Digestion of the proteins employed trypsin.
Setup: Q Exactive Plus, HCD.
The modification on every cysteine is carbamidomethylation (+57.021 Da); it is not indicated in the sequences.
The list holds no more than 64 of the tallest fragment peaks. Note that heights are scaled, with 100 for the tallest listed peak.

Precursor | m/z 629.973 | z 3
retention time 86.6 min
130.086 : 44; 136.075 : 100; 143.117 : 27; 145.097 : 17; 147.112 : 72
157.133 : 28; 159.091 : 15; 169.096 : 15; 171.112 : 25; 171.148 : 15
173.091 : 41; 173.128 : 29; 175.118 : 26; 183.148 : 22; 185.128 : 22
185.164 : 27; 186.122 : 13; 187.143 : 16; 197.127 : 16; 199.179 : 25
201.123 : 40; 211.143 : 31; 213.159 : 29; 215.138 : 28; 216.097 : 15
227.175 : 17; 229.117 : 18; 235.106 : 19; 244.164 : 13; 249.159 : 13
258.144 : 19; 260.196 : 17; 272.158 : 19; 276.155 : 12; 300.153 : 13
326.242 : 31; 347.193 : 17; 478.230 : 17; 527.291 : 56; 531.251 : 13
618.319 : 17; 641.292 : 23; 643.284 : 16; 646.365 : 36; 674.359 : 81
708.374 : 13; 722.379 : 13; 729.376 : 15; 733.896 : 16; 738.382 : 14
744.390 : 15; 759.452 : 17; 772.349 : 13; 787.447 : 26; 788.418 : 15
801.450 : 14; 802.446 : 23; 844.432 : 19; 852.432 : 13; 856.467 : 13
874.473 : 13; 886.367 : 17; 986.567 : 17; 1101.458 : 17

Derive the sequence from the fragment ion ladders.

The 3+ precursor ion, m/z 629.973, has neutral mass 1886.897 Da.

y ions read from the C-terminal end; the starting point is water plus a proton (19.018):
y1 147.112: +128.094 = K
y2 276.155: +129.043 = E
y3 347.193: +71.038 = A
y4 478.230: +131.037 = M
y5 641.292: +163.062 = Y
y7 886.367: +245.075 = tentatively M + N, order unknown
y9 1101.458: +215.091 = tentatively N + T, or Q + S, order unknown
Gap between the last y ion and the whole peptide (MH+): 786.45 = a stretch of undetermined residues

The b series is read from the N-terminus and starts from a proton (1.007):
b ion 527.291: +526.284 = a stretch of undetermined residues
b ion 674.359: +147.068 = F
b ion 787.447: +113.088 = L/I
b ion 874.473: +87.026 = S

From b 874.473, y 886.367 and the neutral mass: 128.07 = Q

Reading, N- to C-terminus: <gap 526.284>FLSQ<gap 245.075>YMAEK (unresolved stretches are given as masses). Each L may be isoleucine.

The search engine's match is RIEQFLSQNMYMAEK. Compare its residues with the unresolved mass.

526.284 Da is RIEQ, whose residues add up to 526.286.
245.075 Da is NM, whose residues add up to 245.083.
Calculated mass 1886.902 Da; observed 1886.897 Da.

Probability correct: 0.99
Ions assigned:
| m/z | ion |
|---|---|
| 147.112 | y1 +K |
| 276.155 | y2 +E |
| 347.193 | y3 +A |
| 478.230 | y4 +M |
| 641.292 | y5 +Y |
| 886.367 | y7 +NM |
| 1101.458 | y9 +SQ |
| 527.291 | b4 |
| 674.359 | b5 +F |
| 787.447 | b6 +L |
| 874.473 | b7 +S |
| 130.086 | y1-NH3 |
| 258.144 | y2-H2O |
| 856.467 | b7-H2O |
| 646.365 | a5 |
| 759.452 | a6 |
| 136.075 | immonium Y |